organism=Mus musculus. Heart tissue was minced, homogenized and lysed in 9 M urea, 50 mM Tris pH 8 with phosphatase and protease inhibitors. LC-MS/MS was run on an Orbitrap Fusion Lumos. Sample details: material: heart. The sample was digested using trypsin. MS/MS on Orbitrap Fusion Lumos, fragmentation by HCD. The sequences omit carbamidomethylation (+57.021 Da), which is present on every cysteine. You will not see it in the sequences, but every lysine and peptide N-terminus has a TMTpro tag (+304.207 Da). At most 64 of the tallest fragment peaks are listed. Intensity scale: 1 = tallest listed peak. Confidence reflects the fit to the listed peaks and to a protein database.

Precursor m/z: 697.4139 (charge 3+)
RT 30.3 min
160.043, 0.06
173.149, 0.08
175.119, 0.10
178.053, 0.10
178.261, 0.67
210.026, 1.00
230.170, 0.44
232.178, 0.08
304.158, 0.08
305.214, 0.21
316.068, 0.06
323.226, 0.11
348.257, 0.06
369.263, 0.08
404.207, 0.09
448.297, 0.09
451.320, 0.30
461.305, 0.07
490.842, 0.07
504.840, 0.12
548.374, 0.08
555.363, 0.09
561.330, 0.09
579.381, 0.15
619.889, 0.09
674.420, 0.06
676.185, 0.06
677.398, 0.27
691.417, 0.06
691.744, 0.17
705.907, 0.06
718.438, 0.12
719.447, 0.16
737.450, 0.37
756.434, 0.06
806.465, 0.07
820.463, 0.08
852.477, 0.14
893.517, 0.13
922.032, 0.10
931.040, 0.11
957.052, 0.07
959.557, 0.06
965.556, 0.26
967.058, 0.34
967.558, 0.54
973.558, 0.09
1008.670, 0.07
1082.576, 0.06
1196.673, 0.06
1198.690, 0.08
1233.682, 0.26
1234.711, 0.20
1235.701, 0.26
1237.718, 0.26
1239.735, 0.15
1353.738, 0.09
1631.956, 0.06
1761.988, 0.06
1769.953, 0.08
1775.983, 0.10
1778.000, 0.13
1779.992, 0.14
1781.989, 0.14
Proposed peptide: KGTLTEDGTQK
Confidence: very strong, 99%
Modified residues: only the fixed ones
Elemental formula: C72[13C]21H159N17[15N]6O29
Monoisotopic mass: 2089.2201 Da
Precursor error: -0.1 ppm
Bond coverage: 9 of 10
Source protein: Coagulation factor V (F5, O88783)
Residues: 194-204
Protein's organism: Mus musculus
Measured neutral mass: 2089.220 Da
Stretches of unproven order: G2-T3
Fragment assignments: y4 (737.450); y1 (451.320); b7²⁺ (677.398); intact tag (305.214); parent-NH3³⁺ (691.744); y2 (579.381); y5 (852.477); b4²⁺ (504.840); b6²⁺ (619.889); b5²⁺ (555.363); b3²⁺ (448.297); b10²⁺ (820.463); b1²⁺ (369.263); b4 (1008.670); b9²⁺ (756.434); b8²⁺ (705.907); y7 (1082.576); parent-H2O³⁺ (691.417)